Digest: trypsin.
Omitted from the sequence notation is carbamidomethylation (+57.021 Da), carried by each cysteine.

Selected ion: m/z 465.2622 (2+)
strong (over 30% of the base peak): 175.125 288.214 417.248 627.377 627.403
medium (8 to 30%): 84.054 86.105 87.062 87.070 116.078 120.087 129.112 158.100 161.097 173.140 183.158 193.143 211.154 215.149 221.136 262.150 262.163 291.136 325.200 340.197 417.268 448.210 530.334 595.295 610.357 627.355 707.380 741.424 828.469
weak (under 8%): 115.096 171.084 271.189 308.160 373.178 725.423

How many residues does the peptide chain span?
It contains 8 residues.

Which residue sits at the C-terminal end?
R, that is, arginine.

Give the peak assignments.
417.248 y3, 530.334 y4, 610.357 y5-17, 627.377 y5, 741.424 y6, 828.469 y7

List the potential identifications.
TSNPLELR (0.99)

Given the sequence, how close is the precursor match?
Theoretical m/z = 465.2562, thus error = +13.0 ppm.

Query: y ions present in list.
y3, y4, y5, y6 and y7.

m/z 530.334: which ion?
m/z 530.334 is labelled y4, which refers to the last 4 residues (LELR), charge 1+.

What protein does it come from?
Poly E-rich protein (HG562_01865, A0AAE7P663, Helicobacter pylori), residues 522 to 529 (shared; other genes: 1).